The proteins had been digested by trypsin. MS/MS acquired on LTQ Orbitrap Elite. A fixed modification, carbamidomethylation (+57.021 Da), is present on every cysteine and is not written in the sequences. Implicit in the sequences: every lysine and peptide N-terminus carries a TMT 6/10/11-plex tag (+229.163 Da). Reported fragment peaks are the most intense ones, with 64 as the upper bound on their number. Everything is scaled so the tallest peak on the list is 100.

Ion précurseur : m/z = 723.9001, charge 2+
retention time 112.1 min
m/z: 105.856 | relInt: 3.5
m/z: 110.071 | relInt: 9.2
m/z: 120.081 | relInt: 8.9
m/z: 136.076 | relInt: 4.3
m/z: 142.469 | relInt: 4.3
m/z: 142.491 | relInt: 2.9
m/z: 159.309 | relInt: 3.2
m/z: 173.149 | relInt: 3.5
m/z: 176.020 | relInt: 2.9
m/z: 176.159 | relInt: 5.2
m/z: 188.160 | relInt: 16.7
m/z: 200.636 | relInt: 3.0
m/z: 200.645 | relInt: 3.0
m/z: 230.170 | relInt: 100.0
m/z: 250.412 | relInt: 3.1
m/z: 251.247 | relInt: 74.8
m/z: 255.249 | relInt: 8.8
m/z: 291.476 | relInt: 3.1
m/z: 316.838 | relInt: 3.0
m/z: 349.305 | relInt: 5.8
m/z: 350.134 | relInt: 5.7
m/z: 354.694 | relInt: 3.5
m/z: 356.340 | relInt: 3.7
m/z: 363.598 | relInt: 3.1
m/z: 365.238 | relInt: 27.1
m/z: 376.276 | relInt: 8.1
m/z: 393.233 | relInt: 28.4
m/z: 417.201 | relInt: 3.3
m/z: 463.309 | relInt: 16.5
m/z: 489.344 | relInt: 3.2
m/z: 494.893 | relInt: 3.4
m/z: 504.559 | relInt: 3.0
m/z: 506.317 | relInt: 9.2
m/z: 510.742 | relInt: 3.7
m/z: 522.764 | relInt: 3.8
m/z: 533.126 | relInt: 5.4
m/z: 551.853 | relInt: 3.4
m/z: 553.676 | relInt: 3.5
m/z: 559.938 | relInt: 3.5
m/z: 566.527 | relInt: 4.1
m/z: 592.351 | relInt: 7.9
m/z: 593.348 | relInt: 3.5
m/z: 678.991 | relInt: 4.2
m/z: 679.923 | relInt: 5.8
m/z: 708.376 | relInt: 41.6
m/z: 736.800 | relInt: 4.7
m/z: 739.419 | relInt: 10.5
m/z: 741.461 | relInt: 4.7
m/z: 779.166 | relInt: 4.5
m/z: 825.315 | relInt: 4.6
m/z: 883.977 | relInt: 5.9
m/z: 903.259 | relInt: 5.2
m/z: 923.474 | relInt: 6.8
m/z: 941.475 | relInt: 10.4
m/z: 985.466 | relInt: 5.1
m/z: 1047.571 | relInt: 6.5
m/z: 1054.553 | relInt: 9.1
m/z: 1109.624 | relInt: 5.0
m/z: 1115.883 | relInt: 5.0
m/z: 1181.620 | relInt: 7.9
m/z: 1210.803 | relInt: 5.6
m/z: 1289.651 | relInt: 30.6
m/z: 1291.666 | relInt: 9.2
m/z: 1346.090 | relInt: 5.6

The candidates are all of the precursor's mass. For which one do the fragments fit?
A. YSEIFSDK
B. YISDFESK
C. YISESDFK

Selected: B, YISDFESK.

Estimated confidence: almost certain, 99%
Marked peaks: 230.170: tag ion, 708.376: b4, 393.233: b1, 365.238: a1, 463.309: y2, 739.419: y4, 941.475: y6, 506.317: b2, 1054.553: y7, 120.081: imm F, 376.276: y1, 592.351: y3, 923.474: y6-18, 350.134: internal SDF, 136.076: imm Y, 593.348: b3